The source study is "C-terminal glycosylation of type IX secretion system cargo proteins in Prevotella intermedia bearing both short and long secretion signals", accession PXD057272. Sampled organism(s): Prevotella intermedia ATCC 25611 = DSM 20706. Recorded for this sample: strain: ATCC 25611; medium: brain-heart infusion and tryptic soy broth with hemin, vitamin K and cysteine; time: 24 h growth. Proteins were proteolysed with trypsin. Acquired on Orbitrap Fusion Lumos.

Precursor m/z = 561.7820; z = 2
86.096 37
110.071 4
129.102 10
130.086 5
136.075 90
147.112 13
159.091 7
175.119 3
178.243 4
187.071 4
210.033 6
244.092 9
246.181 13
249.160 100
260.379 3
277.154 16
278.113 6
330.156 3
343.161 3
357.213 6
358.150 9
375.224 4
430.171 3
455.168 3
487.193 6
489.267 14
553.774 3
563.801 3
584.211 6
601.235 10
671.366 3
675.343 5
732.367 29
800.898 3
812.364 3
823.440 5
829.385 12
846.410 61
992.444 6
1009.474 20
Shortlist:
- LYNGWNEVK | almost certain, 99%
Modified residues: none
Formula: C52H75N13O15
Theoretical neutral mass: 1121.5506 Da
Precursor mass error: -1.0 ppm
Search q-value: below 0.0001
Precursor neutral mass: 1121.549 Da
Residues the ladder does not order: none
Matched peaks:
86.096: immonium L/I
129.102: y1-H2O+
130.086: y1-NH3+
136.075: immonium Y
147.112: y1+
159.091: immonium W
244.092: int NE
246.181: y2+
249.160: a2+
277.154: b2+
278.113: int YN
343.161: int NEV
357.213: y3-H2O+
358.150: int NGW
375.224: y3+
430.171: int WNE
487.193: int GWNE
489.267: y4+
675.343: y5+
732.367: y6+
829.385: y7-NH3+
846.410: y7+
992.444: y8-NH3+
1009.474: y8+